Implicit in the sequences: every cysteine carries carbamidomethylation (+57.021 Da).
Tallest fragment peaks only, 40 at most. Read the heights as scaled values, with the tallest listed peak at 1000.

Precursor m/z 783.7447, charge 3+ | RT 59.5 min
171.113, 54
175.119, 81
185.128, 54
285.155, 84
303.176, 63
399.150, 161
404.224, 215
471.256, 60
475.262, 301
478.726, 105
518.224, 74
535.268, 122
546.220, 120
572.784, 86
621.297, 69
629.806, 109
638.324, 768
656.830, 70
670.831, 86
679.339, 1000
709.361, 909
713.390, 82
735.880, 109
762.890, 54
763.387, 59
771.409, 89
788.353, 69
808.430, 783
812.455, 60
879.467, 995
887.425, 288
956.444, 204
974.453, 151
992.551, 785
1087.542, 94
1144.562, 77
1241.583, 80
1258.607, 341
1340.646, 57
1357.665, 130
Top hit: (-17.03)-QTEGFKNVSLGNVLAVAYATQR
Reliability: near certain
Alternative assignments: none
Modifications: cyclisation to pyroglutamate on the N-terminus
Calculated mass: 2348.2125 Da
Error: -0.1 ppm
Explained intensity: 96%
Cleavages seen: 17 of 21
Measured neutral mass: 2348.212 Da
Stretches of unproven order: Q1-G4, K6-N7
Annotated peaks:
171.113, 54 "int(LG)"
175.119, 81 "y1+"
185.128, 54 "int(LA)"
285.155, 84 "int(LGN)"
303.176, 63 "y2+"
399.150, 161 "b4+"
404.224, 215 "y3+"
471.256, 60 "?"
475.262, 301 "y4+"
478.726, 105 "b9-H2O++"
518.224, 74 "a5+"
535.268, 122 "b10-H2O++"
546.220, 120 "b5+"
572.784, 86 "b11++"
621.297, 69 "y5-NH3+"
629.806, 109 "b12++"
638.324, 768 "y5+"
656.830, 70 "?"
670.831, 86 "b13-NH3++"
679.339, 1000 "b13++"
709.361, 909 "y6+"
713.390, 82 "?"
735.880, 109 "b14++"
762.890, 54 "b15-NH3++"
763.387, 59 "b15-NH3++ isotope"
771.409, 89 "?"
788.353, 69 "b7+"
808.430, 783 "y7+"
812.455, 60 "?"
879.467, 995 "y8+"
887.425, 288 "b8+"
956.444, 204 "b9-H2O+"
974.453, 151 "b9+"
992.551, 785 "y9+"
1087.542, 94 "b10+"
1144.562, 77 "b11+"
1241.583, 80 "b12-NH3+"
1258.607, 341 "b12+"
1340.646, 57 "b13-NH3+"
1357.665, 130 "b13+"

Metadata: The sample was taken from Homo sapiens. Digest: trypsin. Fragment ions were generated by HCD.